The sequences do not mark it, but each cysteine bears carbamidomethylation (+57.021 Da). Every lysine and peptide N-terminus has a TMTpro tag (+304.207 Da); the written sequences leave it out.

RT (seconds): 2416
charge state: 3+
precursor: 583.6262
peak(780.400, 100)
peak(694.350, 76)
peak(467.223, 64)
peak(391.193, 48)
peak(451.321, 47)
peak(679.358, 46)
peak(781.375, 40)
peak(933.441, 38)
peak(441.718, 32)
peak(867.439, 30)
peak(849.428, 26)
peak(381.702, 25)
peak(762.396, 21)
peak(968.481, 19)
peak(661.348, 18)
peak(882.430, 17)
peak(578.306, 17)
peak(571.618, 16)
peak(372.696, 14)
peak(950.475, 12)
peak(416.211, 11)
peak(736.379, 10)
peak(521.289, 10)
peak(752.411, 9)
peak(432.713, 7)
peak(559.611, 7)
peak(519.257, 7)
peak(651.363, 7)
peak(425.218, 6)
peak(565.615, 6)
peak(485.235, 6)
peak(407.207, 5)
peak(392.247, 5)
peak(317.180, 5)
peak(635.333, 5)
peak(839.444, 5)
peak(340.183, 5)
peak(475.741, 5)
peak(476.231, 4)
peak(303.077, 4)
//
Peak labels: 451.321 [y1] | 694.350 [y2] | 781.375 [y3] | 391.193 [y3(2+)] | 882.430 [y4] | 441.718 [y4(2+)] | 485.235 [y5(2+)] | 392.247 [b1] | 521.289 [b2] | 578.306 [b3] | 679.358 [b4] | 780.400 [b5] | 867.439 [b6] | 968.481 [b7] | 432.713 [y4-18(2+)] | 476.231 [y5-18(2+)] | 661.348 [b4-18] | 762.396 [b5-18] | 849.428 [b6-18] | 950.475 [b7-18] | 651.363 [a4] | 752.411 [a5] | 839.444 [a6]
Possible peptides:
#1 SEGTTSTSY[+79.9663]K (prob. 99%)
PTMs: phosphorylation on Y9
Chemical formula: C59[13C]14H120N13[15N]4O29P
Calculated monoisotopic mass: 1747.8527 Da
Matched intensity: 72%
Cleavages seen: 9 of 9
Protein match: Palmitoyltransferase ZDHHC5 (ZDHHC5, Q9C0B5)
Position in protein: 448-457
Order not fixed by the main ion series: none

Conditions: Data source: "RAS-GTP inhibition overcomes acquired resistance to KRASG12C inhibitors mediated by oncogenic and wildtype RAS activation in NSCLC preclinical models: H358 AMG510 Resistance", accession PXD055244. Species: Homo sapiens. Experimental condition: strain: NCI-H358; material: cells; mixed: parental and AMG510-resistant cells, untreated or AMG510-treated, 3 replicates each. The digest was prepared with trypsin. These spectra were measured on Q Exactive.